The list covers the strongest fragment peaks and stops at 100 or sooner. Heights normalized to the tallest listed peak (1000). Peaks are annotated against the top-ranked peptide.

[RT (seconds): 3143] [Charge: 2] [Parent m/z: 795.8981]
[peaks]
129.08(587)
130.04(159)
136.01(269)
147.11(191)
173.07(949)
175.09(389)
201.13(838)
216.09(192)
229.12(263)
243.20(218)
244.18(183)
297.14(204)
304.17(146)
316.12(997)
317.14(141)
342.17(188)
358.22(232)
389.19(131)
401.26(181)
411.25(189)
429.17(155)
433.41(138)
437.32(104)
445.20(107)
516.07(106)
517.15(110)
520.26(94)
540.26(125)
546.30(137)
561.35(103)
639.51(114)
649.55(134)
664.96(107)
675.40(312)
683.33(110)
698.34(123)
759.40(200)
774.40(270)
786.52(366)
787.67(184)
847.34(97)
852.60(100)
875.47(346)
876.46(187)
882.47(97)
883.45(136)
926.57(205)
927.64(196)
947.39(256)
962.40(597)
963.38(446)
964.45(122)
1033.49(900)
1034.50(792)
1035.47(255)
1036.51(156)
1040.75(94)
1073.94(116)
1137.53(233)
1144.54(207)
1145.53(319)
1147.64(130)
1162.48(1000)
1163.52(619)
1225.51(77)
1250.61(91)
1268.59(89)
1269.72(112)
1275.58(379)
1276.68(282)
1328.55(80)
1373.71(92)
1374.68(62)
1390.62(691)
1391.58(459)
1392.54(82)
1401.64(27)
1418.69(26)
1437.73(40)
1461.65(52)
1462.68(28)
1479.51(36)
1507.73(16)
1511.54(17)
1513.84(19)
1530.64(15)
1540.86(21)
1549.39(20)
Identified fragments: y1 +R (175.09); y2 +E (304.17); y4 +IE (546.30); y5 +E (675.40); y6 +V (774.40); y7 +T (875.47); y8 +S (962.40); y9 +A (1033.49); y9++ (517.15); y10 +E (1162.48); y11 +I (1275.58); y12 +D (1390.62); b2 +TV (201.13); b3 +D (316.12); b4 +I (429.17); y10-H2O (1144.54); y10-NH3 (1145.53); b4-H2O (411.25); b5-H2O (540.26); b7-H2O (698.34); a2 (173.07); a4 (401.26); precursor-H2O++ (786.52); y7 M+1 (876.46); y8 M+1 (963.38); y10 M+1 (1163.52); y11 M+1 (1276.68); y12 M+1 (1391.58)
Match: TVDIEASTVEIEER, 99%
Modified residues: none
Calculated monoisotopic mass: 1589.7784 Da
Explained intensity: 58%
Cleavages seen: 11 of 13
Neutral mass: 1589.782 Da
Stretches of unproven order: T1-V2, I11-E12

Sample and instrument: Sample source (organism): Xenopus laevis. Sample details: material: egg extract; extract: biotinylated H3.3 N-terminal tail peptide pull-down, streptavidin beads. Peptides were produced with trypsin as the protease. Fragment spectra were generated by HCD and measured on Orbitrap Fusion. Fragment masses are of low resolution, good to about 0.5 m/z.